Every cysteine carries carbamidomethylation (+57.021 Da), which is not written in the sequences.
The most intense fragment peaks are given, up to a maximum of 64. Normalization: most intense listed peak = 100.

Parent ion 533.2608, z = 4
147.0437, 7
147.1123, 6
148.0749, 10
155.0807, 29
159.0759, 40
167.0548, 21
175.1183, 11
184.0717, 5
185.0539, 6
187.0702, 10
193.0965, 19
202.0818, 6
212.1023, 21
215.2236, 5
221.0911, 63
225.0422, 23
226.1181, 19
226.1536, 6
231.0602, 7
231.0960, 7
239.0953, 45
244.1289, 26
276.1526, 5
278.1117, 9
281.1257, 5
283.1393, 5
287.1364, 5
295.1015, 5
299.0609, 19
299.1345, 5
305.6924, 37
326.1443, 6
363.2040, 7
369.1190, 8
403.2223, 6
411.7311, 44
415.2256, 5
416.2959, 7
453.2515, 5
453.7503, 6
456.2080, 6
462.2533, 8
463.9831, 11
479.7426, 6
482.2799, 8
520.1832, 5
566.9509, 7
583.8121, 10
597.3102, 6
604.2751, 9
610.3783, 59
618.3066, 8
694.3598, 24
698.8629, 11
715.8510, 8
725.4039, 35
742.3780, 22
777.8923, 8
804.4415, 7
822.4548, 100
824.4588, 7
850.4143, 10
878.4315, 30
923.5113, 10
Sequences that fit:
* YGGPGGSASTEDKTPN[Deamidated]GHLRK 99%
PTMs: deamidation on N16
Precursor error: +0.2 ppm
Matched intensity: 67%
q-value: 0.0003
From protein: Plant heme peroxidase family profile domain-containing protein (PHATRDRAFT_47395, B7G386)
Protein's organism: Phaeodactylum tricornutum
Ion assignments:
147.0437, 7 ?
147.1123, 6 y1
148.0749, 10 ?
155.0807, 29 int(GP)
159.0759, 40 int(SA)
167.0548, 21 ?
175.1183, 11 ?
184.0717, 5 int(GGS-H2O)
185.0539, 6 ?
187.0702, 10 ?
193.0965, 19 a2
202.0818, 6 int(GGS)
212.1023, 21 int(GGP)
215.2236, 5 ?
221.0911, 63 b2
225.0422, 23 ?
226.1181, 19 ?
226.1536, 6 ?
231.0602, 7 ?
231.0960, 7 int(TE)
239.0953, 45 ?
244.1289, 26 int(DK)
276.1526, 5 ?
278.1117, 9 b3
281.1257, 5 ?
283.1393, 5 ?
287.1364, 5 ?
295.1015, 5 ?
299.0609, 19 ?
299.1345, 5 int(PGGS)
305.6924, 37 y5++
326.1443, 6 ?
363.2040, 7 y6++
369.1190, 8 ?
403.2223, 6 y7-NH3++
411.7311, 44 y7++
415.2256, 5 ?
416.2959, 7 y3
453.2515, 5 y8-H2O++
453.7503, 6 y8-H2O++ iso1
456.2080, 6 ?
462.2533, 8 y8++
463.9831, 11 y18++++
479.7426, 6 ?
482.2799, 8 ?
520.1832, 5 ?
566.9509, 7 y16+++
583.8121, 10 y10++
597.3102, 6 ?
604.2751, 9 ?
610.3783, 59 y5
618.3066, 8 y18+++
694.3598, 24 ?
698.8629, 11 y12++
715.8510, 8 ?
725.4039, 35 y6
742.3780, 22 y13++
777.8923, 8 y14++
804.4415, 7 ?
822.4548, 100 y7
824.4588, 7 ?
850.4143, 10 ?
878.4315, 30 y17++
923.5113, 10 y8

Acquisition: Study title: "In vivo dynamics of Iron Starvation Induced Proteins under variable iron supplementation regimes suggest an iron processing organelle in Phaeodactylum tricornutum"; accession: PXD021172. Taxon: Phaeodactylum tricornutum. Peptides were produced with trypsin as the protease. Recorded on Q Exactive Plus.